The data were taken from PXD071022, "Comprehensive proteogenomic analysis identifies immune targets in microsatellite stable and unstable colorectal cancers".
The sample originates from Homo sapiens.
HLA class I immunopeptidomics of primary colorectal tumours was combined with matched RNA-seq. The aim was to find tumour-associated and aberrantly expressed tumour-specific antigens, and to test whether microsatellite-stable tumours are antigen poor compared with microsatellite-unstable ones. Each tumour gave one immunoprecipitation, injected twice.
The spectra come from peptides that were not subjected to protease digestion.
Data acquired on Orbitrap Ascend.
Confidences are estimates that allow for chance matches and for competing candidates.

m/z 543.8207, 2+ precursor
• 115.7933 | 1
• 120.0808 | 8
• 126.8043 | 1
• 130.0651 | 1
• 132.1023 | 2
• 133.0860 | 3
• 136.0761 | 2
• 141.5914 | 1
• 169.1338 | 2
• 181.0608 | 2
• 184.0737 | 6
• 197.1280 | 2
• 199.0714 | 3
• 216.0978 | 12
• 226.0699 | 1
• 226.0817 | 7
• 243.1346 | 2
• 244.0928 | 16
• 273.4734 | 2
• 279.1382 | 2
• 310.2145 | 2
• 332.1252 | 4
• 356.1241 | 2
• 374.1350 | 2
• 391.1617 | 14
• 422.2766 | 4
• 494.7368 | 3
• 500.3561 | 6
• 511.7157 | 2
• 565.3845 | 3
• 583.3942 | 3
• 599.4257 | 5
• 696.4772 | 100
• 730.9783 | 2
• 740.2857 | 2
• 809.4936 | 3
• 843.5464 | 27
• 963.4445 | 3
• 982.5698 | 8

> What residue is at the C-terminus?
That is leucine or isoleucine (L/I).

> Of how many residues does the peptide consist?
9 amino acid residues.

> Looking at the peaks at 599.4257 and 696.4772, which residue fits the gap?
The gap is 97.0515, which matches proline (P), residue mass 97.0528.

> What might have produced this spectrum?
NEFPVIVRL
How sure: 99%

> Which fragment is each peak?
132.1023,y1
500.3561,y4
599.4257,y5
696.4772,y6
843.5464,y7
422.2766,y7^2
244.0928,b2
391.1617,b3
226.0817,b2-H2O
374.1350,b3-NH3
216.0978,a2
169.1338,PV-CO internal
197.1280,PV internal
310.2145,PVI internal
565.3845,PVIVR internal
120.0808,immonium F

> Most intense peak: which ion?
At m/z 696.4772: y6, corresponding to the last 6 residues (PVIVRL), charge 1+.